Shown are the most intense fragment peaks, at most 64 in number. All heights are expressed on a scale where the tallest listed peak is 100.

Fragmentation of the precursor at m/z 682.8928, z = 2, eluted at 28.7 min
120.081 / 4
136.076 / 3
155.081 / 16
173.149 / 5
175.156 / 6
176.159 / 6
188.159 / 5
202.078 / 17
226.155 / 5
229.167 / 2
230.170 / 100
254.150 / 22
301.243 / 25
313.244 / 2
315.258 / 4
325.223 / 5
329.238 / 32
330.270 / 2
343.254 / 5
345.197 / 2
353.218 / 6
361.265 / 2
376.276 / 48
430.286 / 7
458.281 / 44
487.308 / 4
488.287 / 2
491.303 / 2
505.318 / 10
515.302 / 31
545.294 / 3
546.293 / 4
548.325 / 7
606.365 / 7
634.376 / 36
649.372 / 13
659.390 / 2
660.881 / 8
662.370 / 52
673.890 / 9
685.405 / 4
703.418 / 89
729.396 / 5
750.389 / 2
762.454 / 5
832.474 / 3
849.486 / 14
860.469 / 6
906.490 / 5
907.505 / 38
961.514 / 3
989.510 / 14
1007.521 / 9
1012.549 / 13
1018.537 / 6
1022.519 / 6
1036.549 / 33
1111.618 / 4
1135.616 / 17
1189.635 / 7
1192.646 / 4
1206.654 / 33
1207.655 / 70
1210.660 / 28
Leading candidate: [+229.1629]-VEGFPTEK[+229.1629] (prob. 99%)
Calculated mass: 1363.7753 Da | Source protein: UDP-N-acetylglucosamine--N-acetylmuramyl-(pentapeptide) pyrophosphoryl-undecaprenol N-acetylglucosamine transferase (murG, A0A411DSB8) | Residues: 152-159 | Cleavage: one end was not made by the enzyme | Order not shown by the fragments: none
Fragment matches:
120.081 / 4 <F immonium>
136.076 / 3 <unassigned>
155.081 / 16 <unassigned>
173.149 / 5 <unassigned>
175.156 / 6 <unassigned>
176.159 / 6 <unassigned>
188.159 / 5 <unassigned>
202.078 / 17 <unassigned>
226.155 / 5 <unassigned>
229.167 / 2 <unassigned>
230.170 / 100 <cleaved tag>
254.150 / 22 <unassigned>
301.243 / 25 <a1>
313.244 / 2 <unassigned>
315.258 / 4 <unassigned>
325.223 / 5 <unassigned>
329.238 / 32 <b1>
330.270 / 2 <unassigned>
343.254 / 5 <unassigned>
345.197 / 2 <unassigned>
353.218 / 6 <unassigned>
361.265 / 2 <unassigned>
376.276 / 48 <y1>
430.286 / 7 <a2>
458.281 / 44 <b2>
487.308 / 4 <a3>
488.287 / 2 <y2-17>
491.303 / 2 <unassigned>
505.318 / 10 <y2>
515.302 / 31 <b3>
545.294 / 3 <unassigned>
546.293 / 4 <unassigned>
548.325 / 7 <unassigned>
606.365 / 7 <y3>
634.376 / 36 <a4>
649.372 / 13 <unassigned>
659.390 / 2 <unassigned>
660.881 / 8 <unassigned>
662.370 / 52 <b4>
673.890 / 9 <prec-18^2>
685.405 / 4 <y4-18>
703.418 / 89 <y4>
729.396 / 5 <unassigned>
750.389 / 2 <unassigned>
762.454 / 5 <unassigned>
832.474 / 3 <y5-18>
849.486 / 14 <unassigned>
860.469 / 6 <b6>
906.490 / 5 <unassigned>
907.505 / 38 <y6>
961.514 / 3 <a7>
989.510 / 14 <b7>
1007.521 / 9 <unassigned>
1012.549 / 13 <unassigned>
1018.537 / 6 <y7-18>
1022.519 / 6 <unassigned>
1036.549 / 33 <y7>
1111.618 / 4 <unassigned>
1135.616 / 17 <unassigned>
1189.635 / 7 <unassigned>
1192.646 / 4 <unassigned>
1206.654 / 33 <unassigned>
1207.655 / 70 <unassigned>
1210.660 / 28 <unassigned>

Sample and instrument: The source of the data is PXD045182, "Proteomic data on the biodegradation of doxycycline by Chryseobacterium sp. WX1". Species of origin: Chryseobacterium sp. P567. Recorded for this sample: strain: WX1; material: cells; time: 24 h; medium: doxycycline degradation medium. The protein sample was treated with trypsin for digestion. Spectra from Orbitrap Exploris 480, fragmentation method HCD.